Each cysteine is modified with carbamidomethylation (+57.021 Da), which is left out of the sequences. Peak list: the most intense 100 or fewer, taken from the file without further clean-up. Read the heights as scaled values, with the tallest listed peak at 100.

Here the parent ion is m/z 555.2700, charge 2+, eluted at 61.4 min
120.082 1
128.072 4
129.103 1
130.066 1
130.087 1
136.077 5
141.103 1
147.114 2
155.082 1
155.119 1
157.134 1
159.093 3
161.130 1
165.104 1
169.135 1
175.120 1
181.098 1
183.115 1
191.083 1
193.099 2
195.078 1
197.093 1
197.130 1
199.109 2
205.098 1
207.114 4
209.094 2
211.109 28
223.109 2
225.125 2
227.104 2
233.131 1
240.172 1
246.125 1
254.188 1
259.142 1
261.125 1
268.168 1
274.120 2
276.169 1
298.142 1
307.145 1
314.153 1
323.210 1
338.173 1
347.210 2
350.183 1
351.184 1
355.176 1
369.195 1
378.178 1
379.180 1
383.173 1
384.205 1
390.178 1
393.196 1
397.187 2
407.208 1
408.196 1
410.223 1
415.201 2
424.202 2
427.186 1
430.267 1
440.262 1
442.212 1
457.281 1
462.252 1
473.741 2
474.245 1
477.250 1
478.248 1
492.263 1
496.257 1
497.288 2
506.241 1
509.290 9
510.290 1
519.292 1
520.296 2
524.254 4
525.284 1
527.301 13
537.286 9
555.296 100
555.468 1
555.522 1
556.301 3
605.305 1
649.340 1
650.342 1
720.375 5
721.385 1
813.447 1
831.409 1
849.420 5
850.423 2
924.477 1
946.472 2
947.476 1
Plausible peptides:
1. YPEAELMTR (confidence 0.99)
Modified residues: none | Elemental formula: C48H76N12O16S | Intensity explained: 12% | Bond coverage: 8 of 8 | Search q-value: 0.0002 | Neutral mass: 1108.525 Da
Assigned peaks:
136.077  immonium Y
849.420  y7
720.375  y6
473.741  y8++
946.472  y8
850.423  y7 isotope
520.296  y4
649.340  y5
175.120  y1
233.131  a2
474.245  y8++ isotope
831.409  y7-H2O
261.125  b2
407.208  y3
947.476  y8 isotope
276.169  y2
259.142  y2-NH3
650.342  y5 isotope
390.178  y3-NH3

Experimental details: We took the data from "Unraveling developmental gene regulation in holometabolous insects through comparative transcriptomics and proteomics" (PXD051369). Biological source: Bombyx mori. Experimental condition: material: whole animal; time: egg, freshly laid (white); stage: egg. Protein cleavage by trypsin. Tandem mass spectra were obtained on Orbitrap Exploris 480 by means of HCD fragmentation.